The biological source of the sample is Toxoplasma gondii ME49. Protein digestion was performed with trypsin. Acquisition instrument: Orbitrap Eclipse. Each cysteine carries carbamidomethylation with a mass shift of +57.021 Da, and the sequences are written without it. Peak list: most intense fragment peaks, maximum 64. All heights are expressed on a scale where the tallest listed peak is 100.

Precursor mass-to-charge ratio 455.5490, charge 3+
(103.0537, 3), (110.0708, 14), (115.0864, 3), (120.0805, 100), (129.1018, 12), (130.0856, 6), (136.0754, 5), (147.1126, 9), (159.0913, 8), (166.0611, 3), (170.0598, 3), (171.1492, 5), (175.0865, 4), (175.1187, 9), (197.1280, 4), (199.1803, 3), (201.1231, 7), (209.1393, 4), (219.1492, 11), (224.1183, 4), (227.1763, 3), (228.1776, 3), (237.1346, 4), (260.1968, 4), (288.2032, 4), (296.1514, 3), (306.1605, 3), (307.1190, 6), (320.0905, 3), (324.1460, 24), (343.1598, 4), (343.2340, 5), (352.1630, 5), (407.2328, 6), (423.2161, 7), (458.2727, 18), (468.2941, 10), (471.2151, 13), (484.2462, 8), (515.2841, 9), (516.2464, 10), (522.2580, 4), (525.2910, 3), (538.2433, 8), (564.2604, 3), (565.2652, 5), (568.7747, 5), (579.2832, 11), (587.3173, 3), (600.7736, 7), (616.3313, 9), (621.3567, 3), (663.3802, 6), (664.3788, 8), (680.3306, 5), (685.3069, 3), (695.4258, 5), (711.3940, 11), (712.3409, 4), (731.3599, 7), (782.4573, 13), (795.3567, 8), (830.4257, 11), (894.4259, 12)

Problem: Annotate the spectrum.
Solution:
ion	m/z
H immonium	110.0708
F immonium	120.0805
y_1-H2O	129.1018
y_1-NH3	130.0856
y_1	147.1126
W immonium	159.0913
internal HV-CO	209.1393
internal HV	237.1346
y_2	260.1968
internal WH-CO	296.1514
a_2	306.1605
internal GDM[Oxidation]	320.0905
internal WH	324.1460
b_5^2	343.1598
y_3-CH4SO	343.2340
internal HVD	352.1630
y_3	407.2328
internal WHV	423.2161
b_3	471.2151
y_9-CH4SO^2	484.2462
y_5-CH4SO	515.2841
y_9^2	516.2464
y_4	522.2580
internal WHVD	538.2433
y_5	579.2832
y_10-NH3^2	600.7736
y_6-CH4SO	616.3313
y_6	680.3306
b_5	685.3069
y_7-CH4SO	731.3599
y_7	795.3567
y_8-CH4SO	830.4257
y_8	894.4259

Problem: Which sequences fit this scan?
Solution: FWHVDTGDM[Oxidation]LK (0.99)

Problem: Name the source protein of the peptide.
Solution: Myosin F (TGME49_278870, A0A125YRU2), residues 1702 to 1712.